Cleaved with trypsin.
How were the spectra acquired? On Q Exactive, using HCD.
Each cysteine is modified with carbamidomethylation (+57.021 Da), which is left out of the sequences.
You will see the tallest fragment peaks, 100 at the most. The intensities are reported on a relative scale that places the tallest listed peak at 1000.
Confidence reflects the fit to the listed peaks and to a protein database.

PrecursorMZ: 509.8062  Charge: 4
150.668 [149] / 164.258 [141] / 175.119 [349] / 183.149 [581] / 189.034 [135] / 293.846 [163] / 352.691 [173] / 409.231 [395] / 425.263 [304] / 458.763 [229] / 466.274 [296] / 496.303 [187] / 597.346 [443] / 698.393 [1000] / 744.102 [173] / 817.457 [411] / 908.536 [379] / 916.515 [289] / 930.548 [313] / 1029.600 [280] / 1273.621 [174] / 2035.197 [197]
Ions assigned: 175.119 is y1 +R; 425.263 is y3 +LH; 496.303 is y4 +A; 597.346 is y5 +T; 698.393 is y6 +T; 908.536 is y8 +PI; 817.457 is b8; 409.231 is b8++; 930.548 is b9 +L; 1029.600 is b10 +V; 183.149 is a2
Likeliest peptide: LPELAHGVLVVPITTALHR (prob. 99%)
Theoretical neutral mass: 2035.1942 Da
Error: +0.7 ppm
Backbone bonds with an ion: 9 of 18
Precursor neutral mass: 2035.196 Da
Residues whose order the peaks leave open: L1-V8, P12-I13, L17-H18